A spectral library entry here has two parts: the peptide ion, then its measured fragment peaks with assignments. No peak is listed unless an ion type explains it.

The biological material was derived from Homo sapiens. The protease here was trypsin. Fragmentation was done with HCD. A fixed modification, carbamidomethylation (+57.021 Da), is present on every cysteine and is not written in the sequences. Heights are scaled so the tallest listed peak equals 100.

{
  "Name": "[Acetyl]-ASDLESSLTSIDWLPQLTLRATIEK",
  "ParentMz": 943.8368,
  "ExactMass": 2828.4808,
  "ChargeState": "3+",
  "mz": [201.123,203.066,226.119,243.134,258.145,276.155,298.103,302.112,316.115,316.150,358.161,401.203,417.198,429.198,445.193,558.241,627.265,635.380,645.270,691.920,714.296,784.963,785.470,827.374,830.500,842.479,842.977,899.020,931.557,993.057,1044.646,1049.601,1050.102,1093.115,1128.122,1136.631,1137.131,1192.142,1192.651,1201.154,1251.747,1252.737,1257.689,1258.200,1269.753,1382.837,1568.913,1683.938,1797.019,1884.055],
  "rel_int": [5,7,3,8,3,3,21,4,35,7,3,16,5,38,7,24,3,13,5,4,6,8,9,5,3,5,7,5,8,23,4,10,15,11,5,21,34,4,8,14,6,7,3,5,100,16,11,11,3,3],
  "assignment": ["internal SL","internal SD","internal PQ","internal LE","y2-H2O","y2","b3-H2O","internal DW","b3","internal SDL","internal DLE","a4","internal LESS","b4","internal SDLE","b5","b6-H2O","y11++","b6","y12++","b7-H2O","y13++","y13++ iso1","b8-H2O","y7","y14++","y14++ iso1","y15++","y8","y17++","y9","y18++","y18++ iso1","y19++","y20-NH3++","y20++","y20++ iso1","y21-H2O++","y21-NH3++","y21++","y11-H2O","y11-NH3","y22++","y22++ iso1","y11","y12","y13","y14","y15","y16"]
}
Assignment confidence: 0.99

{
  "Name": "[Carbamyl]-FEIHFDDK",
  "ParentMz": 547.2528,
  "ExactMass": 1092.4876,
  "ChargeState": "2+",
  "mz": [120.081,129.103,130.087,147.113,163.087,191.082,215.140,223.157,243.135,244.131,245.114,251.152,257.141,262.140,285.136,320.125,331.152,362.183,377.168,380.194,398.221,400.162,405.216,443.209,506.229,513.247,515.191,524.237,527.267,570.270,643.286,661.296,774.382,885.414,903.419],
  "rel_int": [100,31,23,32,62,40,7,4,4,7,4,14,16,49,25,12,15,10,16,12,6,23,4,3,4,9,22,40,5,4,7,47,20,6,10],
  "assignment": ["imm. F","y1-H2O","y1-NH3","y1","a1","b1","internal EI-CO","internal IH-CO","internal EI","y2-H2O","y2-NH3","internal IH","internal HF-CO","y2","internal HF","b2","y5++","internal EIH-H2O","y3","internal EIH","internal IHF","internal HFD","a3","y7-H2O++","y4-H2O","internal IHFD","internal HFDD","y4","internal EIHF","b4","y5-H2O","y5","y6","y7-H2O","y7"]
}
Assignment confidence: 0.99

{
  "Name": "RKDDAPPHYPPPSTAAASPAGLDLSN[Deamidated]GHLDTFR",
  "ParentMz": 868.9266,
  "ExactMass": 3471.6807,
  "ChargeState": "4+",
  "mz": [394.705,423.227,454.228,459.230,480.730,515.255,524.247,538.265,540.765,568.286,580.791,586.294,589.288,637.813,638.302,651.343,762.380,766.042,766.383,771.876,780.388,788.411,798.397,807.399,815.893,845.432,851.415,886.939,917.455,921.442,921.948,930.456,960.450,1005.491,1047.490,1052.531,1080.519,1100.046,1100.542,1148.560,1149.068,1160.571,1197.091,1257.119,1275.600,1445.701,1613.778],
  "rel_int": [8,20,15,16,7,25,9,16,34,4,4,4,16,4,3,11,4,8,12,4,16,3,40,20,7,27,14,4,15,7,13,15,27,7,38,27,100,7,12,16,27,13,22,4,20,9,9],
  "assignment": ["y6++","y3","internal PPSTA","b8++","y8++","b4","y9++","y4","b9++","b5-H2O","y10++","b5","b10++","b11++","y11++","y5","b7-H2O","y23+++","y23+++ iso1","b14-NH3++","b7","y6","y24+++","y15++","b15++","y7","b16++","b17++","b8","b18-H2O++","y18++","b18++","y8","b20-H2O++","y9","a9","b9","y22++","y22++ iso1","y23++","y23++ iso1","y10","y24++","b25++","y11","y13","y15"]
}
Assignment confidence: 0.99

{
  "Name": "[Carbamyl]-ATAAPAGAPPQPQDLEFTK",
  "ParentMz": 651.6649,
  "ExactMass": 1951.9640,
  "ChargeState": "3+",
  "mz": [120.082,129.103,147.113,198.088,216.099,226.120,248.162,269.126,287.136,297.157,323.173,340.163,358.174,395.230,489.254,601.806,602.313,636.309,637.361,663.312,798.411,833.932,977.498,1202.611,1299.663],
  "rel_int": [11,21,19,11,14,37,14,44,92,52,39,12,37,12,24,11,15,7,15,7,100,13,82,23,41],
  "assignment": ["imm. F","y1-H2O","y1","b2-H2O","b2","internal PAG","y2","b3-H2O","b3","internal APAG","internal PPQ","b4-H2O","b4","y3","y8++","y10++","y10++ iso1","b8-H2O","y5","internal PPQPQD","y15++","y16++","y8","y10","y11"]
}
Assignment confidence: 0.99

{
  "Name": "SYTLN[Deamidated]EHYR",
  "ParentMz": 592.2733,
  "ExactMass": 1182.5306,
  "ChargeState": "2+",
  "mz": [136.077,175.121,223.110,251.105,334.143,352.155,360.162,458.225,467.231,475.247,548.768,583.275,604.291,719.318,832.400,933.451],
  "rel_int": [15,12,83,40,26,39,8,14,39,16,6,45,22,100,37,61],
  "assignment": ["imm. Y","y1","a2","b2","b3-H2O","b3","y5++","y7-H2O++","y7++","y3","y8++","p-H2O++","y4","y5","y6","y7"]
}
Assignment confidence: 0.90